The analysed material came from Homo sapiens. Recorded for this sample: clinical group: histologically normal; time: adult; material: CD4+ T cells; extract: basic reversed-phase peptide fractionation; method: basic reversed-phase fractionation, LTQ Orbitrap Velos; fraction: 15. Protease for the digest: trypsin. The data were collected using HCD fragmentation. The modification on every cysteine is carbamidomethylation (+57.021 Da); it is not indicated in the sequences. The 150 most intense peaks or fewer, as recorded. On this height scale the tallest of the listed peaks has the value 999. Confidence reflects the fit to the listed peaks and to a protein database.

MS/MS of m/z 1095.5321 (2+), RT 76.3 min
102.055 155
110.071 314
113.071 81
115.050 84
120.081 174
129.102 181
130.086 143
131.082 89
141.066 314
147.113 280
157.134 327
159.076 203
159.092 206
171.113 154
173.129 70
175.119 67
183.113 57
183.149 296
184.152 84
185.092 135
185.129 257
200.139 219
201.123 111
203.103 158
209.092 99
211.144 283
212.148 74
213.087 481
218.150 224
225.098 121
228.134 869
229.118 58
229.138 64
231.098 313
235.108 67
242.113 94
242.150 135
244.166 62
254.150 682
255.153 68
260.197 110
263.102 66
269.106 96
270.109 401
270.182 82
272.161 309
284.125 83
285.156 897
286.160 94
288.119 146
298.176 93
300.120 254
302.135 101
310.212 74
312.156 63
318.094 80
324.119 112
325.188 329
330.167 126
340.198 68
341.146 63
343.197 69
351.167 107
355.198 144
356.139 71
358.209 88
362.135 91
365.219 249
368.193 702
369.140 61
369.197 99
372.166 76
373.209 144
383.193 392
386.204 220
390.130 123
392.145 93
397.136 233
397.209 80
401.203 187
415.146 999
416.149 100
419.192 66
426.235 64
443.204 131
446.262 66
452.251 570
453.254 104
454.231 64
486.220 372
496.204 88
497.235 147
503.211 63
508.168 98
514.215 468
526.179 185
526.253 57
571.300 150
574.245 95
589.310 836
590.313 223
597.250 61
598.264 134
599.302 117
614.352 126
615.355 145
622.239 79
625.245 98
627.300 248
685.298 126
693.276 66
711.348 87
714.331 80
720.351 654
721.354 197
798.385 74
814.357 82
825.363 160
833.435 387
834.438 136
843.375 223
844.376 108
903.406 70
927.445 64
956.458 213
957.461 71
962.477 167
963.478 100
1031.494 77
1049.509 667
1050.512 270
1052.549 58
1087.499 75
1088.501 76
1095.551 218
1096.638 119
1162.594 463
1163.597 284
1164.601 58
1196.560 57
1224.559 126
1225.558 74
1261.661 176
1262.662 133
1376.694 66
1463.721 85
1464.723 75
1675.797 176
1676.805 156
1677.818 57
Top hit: (+43.01)-AIGTEPDSDVLSEIMHSFAK
Confidence in the match: near certain
Chemical formula: C94H148N24O34S; Monoisotopic mass: 2189.0310 Da; Matched intensity: 68%; Residues the ladder does not order: P6-D7
Fragment matches: [(415.146, "internal PDSD"), (285.156, "b_3"), (228.134, "b_2"), (589.310, "y_5"), (368.193, "b_4-H2O"), (254.150, "internal IGT-H2O"), (1049.509, "y_9"), (720.351, "y_6"), (452.251, "y_4"), (213.087, "internal PD"), (514.215, "internal PDSDV"), (1162.594, "y_10"), (270.109, "internal GTE-H2O"), (833.435, "y_7"), (141.066, "internal GT-H2O"), (110.071, "immonium H"), (231.098, "internal TE"), (272.161, "internal IGT"), (1163.597, "y_10 isotope"), (147.113, "y_1"), (1050.512, "y_9 isotope"), (300.120, "internal PDS"), (365.219, "y_3"), (627.300, "internal PDSDVL"), (218.150, "y_2"), (590.313, "y_5 isotope"), (386.204, "b_4"), (200.139, "a_2"), (159.076, "internal GT"), (721.354, "y_6 isotope"), (401.203, "internal IGTE"), (129.102, "y_1-H2O"), (1261.661, "y_11"), (1675.797, "y_15"), (120.081, "immonium F"), (962.477, "y_8"), (203.103, "internal TE-CO"), (1676.805, "y_15 isotope"), (102.055, "immonium E"), (171.113, "internal IG"), (571.300, "y_5-H2O"), (497.235, "b_5-H2O"), (288.119, "internal GTE"), (130.086, "y_1-NH3"), (834.438, "y_7 isotope"), (185.092, "internal PD-CO"), (1262.662, "y_11 isotope"), (443.204, "internal HSFA"), (330.167, "internal LSE"), (225.098, "internal HS"), (201.123, "y_2-NH3"), (453.254, "y_4 isotope"), (302.135, "internal SDV"), (416.149, "internal PDSD isotope"), (963.478, "y_8 isotope"), (369.197, "b_4-H2O isotope"), (269.106, "internal MH"), (286.160, "b_3 isotope"), (131.082, "internal GT-CO"), (358.209, "a_4"), (1463.721, "y_13"), (115.050, "b_1"), (284.125, "internal SDV-H2O"), (814.357, "b_8"), (318.094, "internal DSD"), (1031.494, "y_9-H2O"), (372.166, "internal HSF"), (1464.723, "y_13 isotope"), (356.139, "internal MHS"), (255.153, "internal IGT-H2O isotope"), (235.108, "internal SF"), (1376.694, "y_12"), (229.138, "b_2 isotope"), (312.156, "internal LSE-H2O"), (503.211, "internal MHSF"), (1164.601, "y_10 2nd isotope"), (1677.818, "y_15 2nd isotope")]